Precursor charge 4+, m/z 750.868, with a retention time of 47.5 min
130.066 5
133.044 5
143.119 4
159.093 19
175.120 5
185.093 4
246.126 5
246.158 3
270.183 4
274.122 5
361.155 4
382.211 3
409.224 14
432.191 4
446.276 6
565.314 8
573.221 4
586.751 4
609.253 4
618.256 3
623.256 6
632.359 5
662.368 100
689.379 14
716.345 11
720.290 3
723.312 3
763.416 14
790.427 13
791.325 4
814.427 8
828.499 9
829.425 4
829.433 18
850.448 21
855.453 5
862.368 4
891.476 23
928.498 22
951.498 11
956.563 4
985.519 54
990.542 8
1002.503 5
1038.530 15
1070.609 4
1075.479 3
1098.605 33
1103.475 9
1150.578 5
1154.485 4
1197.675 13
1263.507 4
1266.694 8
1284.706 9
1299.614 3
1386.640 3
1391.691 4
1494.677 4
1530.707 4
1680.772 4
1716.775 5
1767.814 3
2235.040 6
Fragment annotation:
ion	m/z
imm. C(cam)	133.044
imm. W	159.093
y1	175.120
int SW-CO	246.126
y2	246.158
int LVG	270.183
int SW	274.122
y7++	382.211
y3	409.224
y5	565.314
y6	662.368
b6	716.345
y7	763.416
b7	829.425
y8	850.448
b8	928.498
y9	951.498
b9	985.519
y10	1038.530
a10	1070.609
b10	1098.605
b11	1197.675
b12-H2O	1266.694
b12	1284.706
y12	1299.614
y13	1386.640
y15	1530.707
y16	1716.775
Putative IDs:
1. K[Carboxymethyl]NGAWTLVGIVSWGSSTC[Carbamidomethyl]STSTPGVYAR | 0.70

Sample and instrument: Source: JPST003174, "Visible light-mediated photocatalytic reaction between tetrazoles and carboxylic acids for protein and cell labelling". Proteins were subjected to digestion with trypsin. The technique used to fragment the peptides was HCD.